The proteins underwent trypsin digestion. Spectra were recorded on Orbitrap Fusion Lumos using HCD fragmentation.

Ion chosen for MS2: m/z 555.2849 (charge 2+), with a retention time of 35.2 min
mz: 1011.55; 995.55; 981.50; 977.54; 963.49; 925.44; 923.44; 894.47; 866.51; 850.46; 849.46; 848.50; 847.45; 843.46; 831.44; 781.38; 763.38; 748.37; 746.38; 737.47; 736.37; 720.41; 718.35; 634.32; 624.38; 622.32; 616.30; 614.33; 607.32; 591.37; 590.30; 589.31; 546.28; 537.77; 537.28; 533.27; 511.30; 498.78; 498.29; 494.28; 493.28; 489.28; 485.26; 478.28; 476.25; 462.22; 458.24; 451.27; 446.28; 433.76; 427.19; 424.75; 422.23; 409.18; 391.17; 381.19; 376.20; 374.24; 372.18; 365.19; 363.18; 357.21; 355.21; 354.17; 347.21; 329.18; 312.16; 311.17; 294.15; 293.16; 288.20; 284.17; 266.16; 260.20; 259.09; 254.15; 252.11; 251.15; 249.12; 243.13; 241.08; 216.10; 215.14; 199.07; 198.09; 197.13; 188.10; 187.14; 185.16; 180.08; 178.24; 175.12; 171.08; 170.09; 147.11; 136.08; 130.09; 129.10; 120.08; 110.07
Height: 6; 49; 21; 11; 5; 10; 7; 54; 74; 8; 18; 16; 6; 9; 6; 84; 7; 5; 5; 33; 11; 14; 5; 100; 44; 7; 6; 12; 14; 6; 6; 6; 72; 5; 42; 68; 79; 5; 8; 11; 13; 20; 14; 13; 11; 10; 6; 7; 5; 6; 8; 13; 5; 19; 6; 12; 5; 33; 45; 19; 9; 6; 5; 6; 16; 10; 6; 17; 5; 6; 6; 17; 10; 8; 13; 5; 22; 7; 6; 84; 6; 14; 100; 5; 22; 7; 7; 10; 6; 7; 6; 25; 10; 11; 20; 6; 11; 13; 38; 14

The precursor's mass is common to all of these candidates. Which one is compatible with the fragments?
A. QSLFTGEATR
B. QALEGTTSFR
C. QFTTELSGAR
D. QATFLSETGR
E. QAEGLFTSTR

QSLFTGEATR, choice A.

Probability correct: 0.99
Peaks accounted for:
* 175.12 = y_1
* 347.21 = y_3
* 533.27 = y_5
* 781.38 = y_7
* 894.47 = y_8
* 981.50 = y_9
* 216.10 = b_2
* 329.18 = b_3
* 476.25 = b_4
* 634.32 = b_6
* 963.49 = y_9-H2O
* 198.09 = b_2-H2O
* 199.07 = b_2-NH3
* 311.17 = b_3-H2O
* 312.16 = b_3-NH3
* 458.24 = b_4-H2O
* 188.10 = a_2
* 546.28 = prec-H2O^2+
* 120.08 = immonium F
Likely also present: IEELIHNLK/2 at m/z 554.82, with y_1 147.11, b_2 243.13, y_2 260.20, b_3 372.18, y_3 374.24, b_4 485.26, y_4 511.30, y_5 624.38, y_6 737.47, y_7 866.51, y_8 995.55